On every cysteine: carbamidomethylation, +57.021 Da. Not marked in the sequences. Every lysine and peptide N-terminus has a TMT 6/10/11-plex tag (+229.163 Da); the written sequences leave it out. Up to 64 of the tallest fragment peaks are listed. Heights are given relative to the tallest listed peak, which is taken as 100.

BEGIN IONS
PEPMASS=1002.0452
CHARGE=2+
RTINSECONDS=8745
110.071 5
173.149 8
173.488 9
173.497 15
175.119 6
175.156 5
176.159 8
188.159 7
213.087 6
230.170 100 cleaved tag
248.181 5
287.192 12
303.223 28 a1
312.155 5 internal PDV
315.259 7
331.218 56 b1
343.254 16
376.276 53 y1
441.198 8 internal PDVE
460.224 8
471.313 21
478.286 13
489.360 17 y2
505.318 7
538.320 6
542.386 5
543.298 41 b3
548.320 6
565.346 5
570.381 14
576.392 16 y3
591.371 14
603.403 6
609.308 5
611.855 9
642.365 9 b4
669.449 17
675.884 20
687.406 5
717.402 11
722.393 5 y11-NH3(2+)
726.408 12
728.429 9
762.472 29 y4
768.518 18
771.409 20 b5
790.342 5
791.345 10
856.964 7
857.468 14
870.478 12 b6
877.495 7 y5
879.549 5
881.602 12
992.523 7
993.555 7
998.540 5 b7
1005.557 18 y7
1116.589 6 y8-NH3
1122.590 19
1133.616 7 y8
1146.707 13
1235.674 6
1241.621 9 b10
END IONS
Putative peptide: TPDVEVQGADWSLK
Estimated confidence: 99%
Not ruled out: none
Theoretical neutral mass: 2002.0777 Da | Precursor mass error: -0.9 ppm | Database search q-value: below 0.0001 | Residues the ladder does not order: P2-D3, G8-A9
Probably mixed in: IQVVVLPASGASSPPPVR (2+), giving y1 (175.119); b2 (471.313); y5 (565.346); b3 (570.381); b4 (669.449); b5 (768.518); b6 (881.602); y12 (1122.590); y13 (1235.674)

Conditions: The sample is from Sus scrofa domesticus. Recorded for this sample: strain: Large White; material: myocardial tissue. Protein digestion was performed with trypsin. Peptides were fragmented with HCD and the spectra were recorded on Orbitrap Fusion.